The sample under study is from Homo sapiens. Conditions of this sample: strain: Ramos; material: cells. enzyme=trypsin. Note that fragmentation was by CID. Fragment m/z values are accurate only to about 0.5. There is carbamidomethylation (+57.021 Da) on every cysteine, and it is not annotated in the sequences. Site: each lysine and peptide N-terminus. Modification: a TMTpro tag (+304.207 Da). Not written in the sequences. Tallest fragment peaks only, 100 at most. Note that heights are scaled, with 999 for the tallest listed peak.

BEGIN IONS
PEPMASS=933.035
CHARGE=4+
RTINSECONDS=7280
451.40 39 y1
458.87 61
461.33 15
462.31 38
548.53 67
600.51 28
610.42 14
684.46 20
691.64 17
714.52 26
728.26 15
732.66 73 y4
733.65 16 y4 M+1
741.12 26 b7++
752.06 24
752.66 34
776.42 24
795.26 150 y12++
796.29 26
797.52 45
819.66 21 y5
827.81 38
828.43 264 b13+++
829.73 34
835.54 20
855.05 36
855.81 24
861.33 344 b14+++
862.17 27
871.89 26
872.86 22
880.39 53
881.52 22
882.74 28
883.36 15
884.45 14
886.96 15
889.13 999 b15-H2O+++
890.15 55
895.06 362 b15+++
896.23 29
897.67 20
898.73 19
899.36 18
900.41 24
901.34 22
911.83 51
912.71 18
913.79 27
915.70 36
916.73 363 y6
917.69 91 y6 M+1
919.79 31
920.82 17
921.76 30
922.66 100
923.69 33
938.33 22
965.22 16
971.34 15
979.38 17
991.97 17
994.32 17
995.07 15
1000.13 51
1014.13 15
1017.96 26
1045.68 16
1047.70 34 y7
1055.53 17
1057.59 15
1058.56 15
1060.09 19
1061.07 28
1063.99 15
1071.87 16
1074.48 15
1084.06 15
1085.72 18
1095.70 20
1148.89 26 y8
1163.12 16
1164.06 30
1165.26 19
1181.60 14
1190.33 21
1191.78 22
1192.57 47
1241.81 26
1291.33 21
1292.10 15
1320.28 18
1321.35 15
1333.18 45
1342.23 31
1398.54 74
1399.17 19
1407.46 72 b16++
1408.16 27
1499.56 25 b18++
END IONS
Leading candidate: ENKEEELIDKLEVVTMPSPSPK 99%
Chemical formula: C141[13C]28H282N30[15N]8O51S | Intensity explained: 56% | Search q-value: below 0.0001 | From protein: Methionyl-tRNA formyltransferase, mitochondrial (MTFMT, Q96DP5) | Species: Homo sapiens | Neutral mass: 3728.111 Da | Stretches of unproven order: E1-L7, I8-K10, L11-V13, P19-P21